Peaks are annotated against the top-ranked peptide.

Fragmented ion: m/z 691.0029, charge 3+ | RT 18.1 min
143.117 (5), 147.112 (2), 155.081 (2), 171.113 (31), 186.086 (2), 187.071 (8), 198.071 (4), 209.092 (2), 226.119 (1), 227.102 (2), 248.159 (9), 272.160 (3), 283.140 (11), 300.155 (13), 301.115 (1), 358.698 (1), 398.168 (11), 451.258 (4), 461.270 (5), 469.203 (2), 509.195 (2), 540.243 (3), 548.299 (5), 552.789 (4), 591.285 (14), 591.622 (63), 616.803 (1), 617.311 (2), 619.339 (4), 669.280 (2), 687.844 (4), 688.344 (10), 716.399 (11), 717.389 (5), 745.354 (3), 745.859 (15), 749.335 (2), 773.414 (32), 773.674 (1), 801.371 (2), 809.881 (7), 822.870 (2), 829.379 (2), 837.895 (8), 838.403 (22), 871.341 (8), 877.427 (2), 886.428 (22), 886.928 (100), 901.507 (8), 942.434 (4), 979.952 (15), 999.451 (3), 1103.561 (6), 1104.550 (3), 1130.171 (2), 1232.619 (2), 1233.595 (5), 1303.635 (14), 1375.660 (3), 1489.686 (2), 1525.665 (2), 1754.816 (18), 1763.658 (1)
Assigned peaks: y9 (773.414) | b2 (171.113) | y19^2 (886.428) | y19-NH3 (1754.816) | y14 (1303.635) | y19^3 (591.285) | b3 (300.155) | internal PGQ (283.140) | internal PGQD (398.168) | y8 (716.399) | y2 (248.159) | y10 (901.507) | y18^2 (837.895) | y12 (1103.561) | y5 (461.270) | y6 (548.299) | a2 (143.117) | y20-NH3^2 (942.434) | y7 (619.339) | y15^2 (687.844) | y10^2 (451.258) | a3 (272.160) | y16^2 (745.354) | internal PGQDAA (540.243) | y16 (1489.686) | y13 (1232.619) | y18-NH3^2 (829.379) | y1 (147.112) | internal PGQDA (469.203) | y19-H2O^2 (877.427) | internal GQD (301.115) | y8^2 (358.698) | y13^2 (616.803) | internal GPA (226.119)
Candidates:
1. LGEPGQDAAESDKGPASGGVTK 0.99
Modified residues: none | Chemical formula: C85H139N25O35 | Theoretical neutral mass: 2069.9865 Da | Precursor mass error: +0.2 ppm | Matched intensity: 47% | Bonds covered: 16 of 21 | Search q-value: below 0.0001 | Order taken from the database: L1-G2, G5-Q6, S11-D12, G18-V20

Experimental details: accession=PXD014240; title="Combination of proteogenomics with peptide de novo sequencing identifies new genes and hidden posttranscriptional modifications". Material from Sordaria macrospora was analysed. The sample: strain: R19027 (wild type); genotype: wild type; genome: PRJNA391581; material: mycelium; time: 7 days; medium: BMM liquid medium; method: trypsin digestion, pH 8. Digestion enzyme: trypsin.